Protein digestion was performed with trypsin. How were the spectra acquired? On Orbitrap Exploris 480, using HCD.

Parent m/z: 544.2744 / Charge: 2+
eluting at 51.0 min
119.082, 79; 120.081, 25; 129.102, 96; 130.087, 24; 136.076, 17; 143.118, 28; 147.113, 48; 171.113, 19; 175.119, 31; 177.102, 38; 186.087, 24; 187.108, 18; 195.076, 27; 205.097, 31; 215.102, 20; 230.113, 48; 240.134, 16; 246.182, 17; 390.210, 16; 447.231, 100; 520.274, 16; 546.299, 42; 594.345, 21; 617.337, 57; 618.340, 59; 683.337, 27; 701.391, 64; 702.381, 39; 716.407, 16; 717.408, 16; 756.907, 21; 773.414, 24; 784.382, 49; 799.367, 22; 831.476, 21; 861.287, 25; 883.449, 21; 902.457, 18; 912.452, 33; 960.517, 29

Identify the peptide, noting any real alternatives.
GFVTYTNSAK
Posterior probability: 99%

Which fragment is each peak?
immonium F	120.081
y1-H2O	129.102
y1-NH3	130.087
immonium Y	136.076
y1	147.113
a2	177.102
b2	205.097
y5	520.274
y6	683.337
y7	784.382
y8	883.449
Looks chimeric with: EKPQEGEIVAVGSGAR [z=3] - y1 175.119, y4 390.210, y5 447.231, y6 546.299, y7 617.337, y8 716.407